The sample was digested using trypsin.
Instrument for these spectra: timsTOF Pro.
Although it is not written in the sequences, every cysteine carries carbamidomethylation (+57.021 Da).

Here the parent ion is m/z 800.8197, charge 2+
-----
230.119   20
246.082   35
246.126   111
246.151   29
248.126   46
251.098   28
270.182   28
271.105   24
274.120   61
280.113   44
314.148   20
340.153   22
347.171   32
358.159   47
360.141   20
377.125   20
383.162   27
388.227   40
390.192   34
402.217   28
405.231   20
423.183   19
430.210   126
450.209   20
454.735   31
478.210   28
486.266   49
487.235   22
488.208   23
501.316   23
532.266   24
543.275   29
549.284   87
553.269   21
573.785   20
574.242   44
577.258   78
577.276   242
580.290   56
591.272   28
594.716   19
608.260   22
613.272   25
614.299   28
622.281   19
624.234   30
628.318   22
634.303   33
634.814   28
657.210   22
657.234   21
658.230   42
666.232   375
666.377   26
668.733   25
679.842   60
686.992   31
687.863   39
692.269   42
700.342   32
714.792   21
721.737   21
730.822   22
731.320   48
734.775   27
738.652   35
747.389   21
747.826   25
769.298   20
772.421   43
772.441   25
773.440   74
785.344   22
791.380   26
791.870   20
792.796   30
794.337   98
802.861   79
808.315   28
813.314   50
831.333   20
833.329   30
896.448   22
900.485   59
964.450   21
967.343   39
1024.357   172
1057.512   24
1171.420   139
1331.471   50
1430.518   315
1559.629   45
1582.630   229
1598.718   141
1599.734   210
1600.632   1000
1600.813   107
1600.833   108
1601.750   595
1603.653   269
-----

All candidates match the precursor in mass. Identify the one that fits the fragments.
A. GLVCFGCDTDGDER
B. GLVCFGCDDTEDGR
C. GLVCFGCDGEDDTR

Selected: B, GLVCFGCDDTEDGR. Tally of matched b and y ions: 11 for A, 13 for B and 11 for C.

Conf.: very high
Marked peaks:
270.18 b3
347.17 y3
402.22 a4
430.21 b4
549.28 a5
577.26 y5
577.28 b5
634.30 b6
657.23 y11-H2O++
666.23 y11++
794.34 b7
967.34 y8
1024.36 y9
1171.42 y10
1331.47 y11
1430.52 y12
1600.63 precursor